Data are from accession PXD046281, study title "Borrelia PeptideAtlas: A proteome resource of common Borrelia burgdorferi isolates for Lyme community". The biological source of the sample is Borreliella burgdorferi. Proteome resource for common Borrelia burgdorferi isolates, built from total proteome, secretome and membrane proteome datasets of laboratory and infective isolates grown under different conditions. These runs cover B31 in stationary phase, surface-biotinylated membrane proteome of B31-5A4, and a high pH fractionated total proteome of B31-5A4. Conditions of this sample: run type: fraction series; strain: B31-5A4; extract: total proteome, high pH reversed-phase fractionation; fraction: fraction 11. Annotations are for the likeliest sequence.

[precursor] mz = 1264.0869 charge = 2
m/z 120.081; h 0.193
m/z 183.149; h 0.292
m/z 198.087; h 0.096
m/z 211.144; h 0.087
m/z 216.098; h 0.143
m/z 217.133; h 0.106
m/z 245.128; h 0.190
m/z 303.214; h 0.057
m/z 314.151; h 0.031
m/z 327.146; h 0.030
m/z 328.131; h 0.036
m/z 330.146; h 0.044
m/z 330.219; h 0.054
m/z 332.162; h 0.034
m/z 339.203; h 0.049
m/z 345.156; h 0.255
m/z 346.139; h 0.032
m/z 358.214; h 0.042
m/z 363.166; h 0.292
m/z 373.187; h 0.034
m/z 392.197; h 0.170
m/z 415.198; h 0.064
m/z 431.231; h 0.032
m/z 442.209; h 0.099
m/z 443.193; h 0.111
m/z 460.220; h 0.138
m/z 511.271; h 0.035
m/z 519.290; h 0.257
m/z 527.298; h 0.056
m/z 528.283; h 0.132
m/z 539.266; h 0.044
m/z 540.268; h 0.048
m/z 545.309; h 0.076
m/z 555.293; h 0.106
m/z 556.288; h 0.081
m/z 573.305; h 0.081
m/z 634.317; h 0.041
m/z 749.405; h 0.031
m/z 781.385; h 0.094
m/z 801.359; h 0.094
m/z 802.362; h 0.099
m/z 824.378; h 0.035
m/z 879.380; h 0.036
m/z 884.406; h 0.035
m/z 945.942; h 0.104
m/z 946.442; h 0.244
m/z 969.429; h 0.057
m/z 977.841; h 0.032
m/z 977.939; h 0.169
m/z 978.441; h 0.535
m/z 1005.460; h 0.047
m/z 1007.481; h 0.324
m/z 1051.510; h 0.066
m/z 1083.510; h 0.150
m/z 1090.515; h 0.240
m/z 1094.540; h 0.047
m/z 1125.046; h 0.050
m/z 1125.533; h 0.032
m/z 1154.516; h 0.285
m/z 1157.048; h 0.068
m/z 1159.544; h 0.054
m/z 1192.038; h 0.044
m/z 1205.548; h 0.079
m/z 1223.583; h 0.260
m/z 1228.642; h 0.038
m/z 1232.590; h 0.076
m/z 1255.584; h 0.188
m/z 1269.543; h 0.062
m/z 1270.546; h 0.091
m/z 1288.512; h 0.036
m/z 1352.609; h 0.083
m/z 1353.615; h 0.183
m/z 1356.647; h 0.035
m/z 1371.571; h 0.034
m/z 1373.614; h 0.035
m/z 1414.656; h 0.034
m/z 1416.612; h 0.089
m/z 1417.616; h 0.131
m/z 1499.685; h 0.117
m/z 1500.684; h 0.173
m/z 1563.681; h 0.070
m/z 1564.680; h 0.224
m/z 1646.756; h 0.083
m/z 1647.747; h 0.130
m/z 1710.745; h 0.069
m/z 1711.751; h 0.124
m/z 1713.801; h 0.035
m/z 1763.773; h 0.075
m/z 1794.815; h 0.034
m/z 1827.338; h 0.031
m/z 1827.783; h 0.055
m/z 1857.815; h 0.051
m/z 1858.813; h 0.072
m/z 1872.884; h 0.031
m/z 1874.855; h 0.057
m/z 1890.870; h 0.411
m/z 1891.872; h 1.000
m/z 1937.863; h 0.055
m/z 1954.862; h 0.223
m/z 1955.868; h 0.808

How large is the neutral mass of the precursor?
Applying (m/z − 1.00728) × 2 yields 2526.159 Da.

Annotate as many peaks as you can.
120.08 (imm. F) | 198.09 (b2-H2O) | 216.10 (b2) | 303.21 (y2) | 314.15 (SFP-H2O internal) | 332.16 (SFP internal) | 345.16 (b3-H2O) | 346.14 (b3-NH3) | 358.21 (FPI internal) | 363.17 (b3) | 373.19 (SER internal) | 392.20 (PFF internal) | 442.21 (b4-H2O) | 443.19 (b4-NH3) | 460.22 (b4) | 519.29 (y4) | 539.27 (PFFF internal) | 545.31 (a5) | 555.29 (b5-H2O) | 556.29 (b5-H2O isotope) | 573.31 (b5) | 634.32 (y5) | 749.41 (PIPFFF internal) | 781.39 (y6) | 801.36 (PFFFFD internal) | 945.94 (y15-CH4SO^2+) | 969.43 (y15-NH3^2+) | 977.94 (y15^2+) | 1007.48 (y8) | 1090.52 (y9-CH4SO) | 1094.54 (b9-NH3) | 1154.52 (y9) | 1205.55 (y10-CH4SO) | 1255.58 (precursor-NH3^2+) | 1269.54 (y10) | 1270.55 (y10 isotope) | 1352.61 (y11-CH4SO) | 1416.61 (y11) | 1417.62 (y11 isotope) | 1499.69 (y12-CH4SO) | 1500.68 (y12-CH4SO isotope) | 1563.68 (y12) | 1646.76 (y13-CH4SO) | 1647.75 (y13-CH4SO isotope) | 1710.75 (y13) | 1711.75 (y13 isotope) | 1857.82 (y14) | 1858.81 (y14 isotope) | 1890.87 (y15-CH4SO) | 1954.86 (y15)

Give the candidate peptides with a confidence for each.
QSFPIPFFFFDM[Oxidation]PEFDSERK (99%)

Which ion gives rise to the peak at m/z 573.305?
At m/z 573.305: b5, corresponding to the first 5 residues (QSFPI), charge 1+.